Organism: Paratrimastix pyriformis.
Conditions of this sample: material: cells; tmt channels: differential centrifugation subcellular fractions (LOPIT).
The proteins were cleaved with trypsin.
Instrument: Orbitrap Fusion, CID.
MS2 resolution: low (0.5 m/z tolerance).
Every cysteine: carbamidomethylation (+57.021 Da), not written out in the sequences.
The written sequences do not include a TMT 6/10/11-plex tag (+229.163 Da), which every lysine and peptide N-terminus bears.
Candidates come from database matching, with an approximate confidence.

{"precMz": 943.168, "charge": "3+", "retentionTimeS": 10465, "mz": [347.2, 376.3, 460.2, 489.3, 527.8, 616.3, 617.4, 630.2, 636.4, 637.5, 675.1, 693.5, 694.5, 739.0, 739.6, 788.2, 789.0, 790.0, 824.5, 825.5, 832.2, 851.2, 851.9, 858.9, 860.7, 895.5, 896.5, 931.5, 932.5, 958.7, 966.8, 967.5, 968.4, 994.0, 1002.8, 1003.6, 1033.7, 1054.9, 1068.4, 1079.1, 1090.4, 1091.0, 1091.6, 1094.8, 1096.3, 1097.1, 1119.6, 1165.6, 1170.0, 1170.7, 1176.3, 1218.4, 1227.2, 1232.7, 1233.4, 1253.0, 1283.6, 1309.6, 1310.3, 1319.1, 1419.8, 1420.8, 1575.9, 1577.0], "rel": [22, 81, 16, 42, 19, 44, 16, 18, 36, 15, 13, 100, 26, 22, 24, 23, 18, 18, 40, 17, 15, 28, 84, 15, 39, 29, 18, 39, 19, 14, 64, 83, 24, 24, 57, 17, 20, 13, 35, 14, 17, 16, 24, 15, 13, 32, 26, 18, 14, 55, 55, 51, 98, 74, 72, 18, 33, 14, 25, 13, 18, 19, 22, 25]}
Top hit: GDDVPAAQAFFAGVSAQAAMGFLK (99%)
Molecular formula: C123[13C]8H201N29[15N]2O36S
Monoisotopic mass: 2826.4780 Da
Share of listed intensity explained: 42%
Cleavages seen: 12 of 23
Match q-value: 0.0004
Protein match: Acetyl-CoA synthetase (PAPYR_6378, A0ABQ8UIG0)
Position in protein: 747-770
Organism: Paratrimastix pyriformis
Annotated peaks: y4 2+ (347.2) | y1 (376.3) | y2 or a3 (489.3) | b4 (616.3) | b4 13C (617.4) | y3 (636.4) | y3 13C (637.5) | y4 (693.5) | y4 13C (694.5) | b13 2+ (739.0) | y5 (824.5) | y5 13C (825.5) | b15 2+ (832.2) | y6 (895.5) | y6 13C (896.5) | b17 2+ (931.5) | b18 2+ (967.5) | b19 2+ (1002.8) | b20 2+ (1068.4) | y9 (1165.6) | b22 2+ (1170.0) | b12 (1419.8) | b12 13C (1420.8) | b14 (1575.9) | b14 13C (1577.0)